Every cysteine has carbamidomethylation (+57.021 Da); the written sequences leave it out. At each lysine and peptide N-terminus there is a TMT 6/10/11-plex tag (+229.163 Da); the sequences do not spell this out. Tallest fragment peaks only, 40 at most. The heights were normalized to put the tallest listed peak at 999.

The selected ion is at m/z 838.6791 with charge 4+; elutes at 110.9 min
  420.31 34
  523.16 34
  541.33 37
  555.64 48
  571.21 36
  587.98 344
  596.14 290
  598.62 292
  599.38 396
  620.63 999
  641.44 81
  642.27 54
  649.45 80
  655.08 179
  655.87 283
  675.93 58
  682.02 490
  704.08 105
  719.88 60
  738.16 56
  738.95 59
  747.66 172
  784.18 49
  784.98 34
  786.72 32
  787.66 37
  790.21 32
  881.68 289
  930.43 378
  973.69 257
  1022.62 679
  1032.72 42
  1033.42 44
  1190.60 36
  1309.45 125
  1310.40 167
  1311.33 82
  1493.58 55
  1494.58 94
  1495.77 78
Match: EVHDELEDLPSPPPPLS[Phospho]PPPTTSPHK
Chance of being right: 80%
Other contenders: EVHDELEDLPSPPPPLSPPPTTS[Phospho]PHK [5%]
Localization is not certain.
Protein match: Gephyrin (Gphn, Q8BUV3) | Location: 178-203 | Species: Mus musculus
Interpreted peaks for the leading candidate: 420.31 b5 2+ | 523.16 y13-H3PO4 3+ | 541.33 b7 2+ | 587.98 y14 3+ or y15-H3PO4 3+ | 596.14 y9 2+ | 598.62 b8 2+ | 620.63 y15 3+ | 649.45 y16 3+ | 682.02 y17 3+ | 704.08 b10 2+ | 747.66 b11 2+ | 784.18 y13-H3PO4 2+ | 881.68 y14 2+ or y22 3+ | 930.43 y15 2+ | 973.69 y16 2+ | 1032.72 b17-H3PO4 2+ | 1190.60 y9 | 1309.45 b9 | 1493.58 b11

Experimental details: The origin of the sample is Mus musculus. Sample details: strain: Collaborative Cross strains (mixed in multiplex); material: liver; treatment: fasted 6 hours; extract: Fe-NTA phosphopeptide enrichment; multiplexed samples: male and female mice of 58 Collaborative Cross strains plus pooled reference. The proteins were cleaved with trypsin. Peptide fragmentation: CID. Fragment tolerance: 0.5 m/z.